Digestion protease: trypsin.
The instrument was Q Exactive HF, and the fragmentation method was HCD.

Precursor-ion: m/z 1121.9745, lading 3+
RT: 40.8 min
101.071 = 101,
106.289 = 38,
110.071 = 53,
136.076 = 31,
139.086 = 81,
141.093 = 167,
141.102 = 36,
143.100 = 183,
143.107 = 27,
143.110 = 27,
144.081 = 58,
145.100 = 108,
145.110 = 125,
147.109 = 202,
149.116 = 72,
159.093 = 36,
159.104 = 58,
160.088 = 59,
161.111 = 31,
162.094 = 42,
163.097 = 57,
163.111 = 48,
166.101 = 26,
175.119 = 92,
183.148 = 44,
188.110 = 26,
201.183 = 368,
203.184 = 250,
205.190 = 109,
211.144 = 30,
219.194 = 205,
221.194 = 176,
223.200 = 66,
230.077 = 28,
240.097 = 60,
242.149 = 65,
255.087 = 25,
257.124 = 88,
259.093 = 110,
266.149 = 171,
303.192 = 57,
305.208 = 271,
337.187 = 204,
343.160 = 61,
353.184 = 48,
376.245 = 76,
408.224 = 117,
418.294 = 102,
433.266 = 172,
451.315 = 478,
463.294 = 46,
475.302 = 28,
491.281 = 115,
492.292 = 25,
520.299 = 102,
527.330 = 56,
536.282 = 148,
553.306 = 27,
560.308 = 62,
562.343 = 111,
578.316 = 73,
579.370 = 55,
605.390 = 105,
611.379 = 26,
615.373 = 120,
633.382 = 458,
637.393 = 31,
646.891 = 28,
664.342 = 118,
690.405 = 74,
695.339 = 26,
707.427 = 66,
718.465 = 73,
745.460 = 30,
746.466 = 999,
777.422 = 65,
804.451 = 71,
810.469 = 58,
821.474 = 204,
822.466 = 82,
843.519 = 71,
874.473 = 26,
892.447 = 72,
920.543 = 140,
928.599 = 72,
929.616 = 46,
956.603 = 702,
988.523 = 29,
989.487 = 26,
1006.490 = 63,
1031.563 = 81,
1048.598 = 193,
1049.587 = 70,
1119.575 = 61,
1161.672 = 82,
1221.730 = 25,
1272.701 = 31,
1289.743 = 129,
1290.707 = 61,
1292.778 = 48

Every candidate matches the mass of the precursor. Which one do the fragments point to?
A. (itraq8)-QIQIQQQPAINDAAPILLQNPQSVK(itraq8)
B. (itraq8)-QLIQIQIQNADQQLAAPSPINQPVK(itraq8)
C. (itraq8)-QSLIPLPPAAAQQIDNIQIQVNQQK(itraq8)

It is C, (itraq8)-QSLIPLPPAAAQQIDNIQIQVNQQK(itraq8).

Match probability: 99%
Peak labels: b4 (746.466), b6 (956.603), y1 (451.315), b3 (633.382), cleaved tag (305.208), internal PPAA (337.187), y4 (821.474), y6 (1048.598), b1 (433.266), internal PPA (266.149), internal PPAAAQ (536.282), y5 (920.543), y8 (1289.743), b3-H2O (615.373), internal PPAAA (408.224), y2-NH3 (562.343), a3 (605.390), b2 (520.299), Imm-Q (101.071), internal QQ (257.124), y7 (1161.672), y6-NH3 (1031.563), y3-NH3 (690.405), b5 (843.519), y4-NH3 (804.451), y3 (707.427), internal QI (242.149), internal IDN (343.160), y2 (579.370), b10 (1292.778), internal IP-CO (183.148), y8-NH3 (1272.701), internal IP (211.144), internal DN (230.077), b9 (1221.730)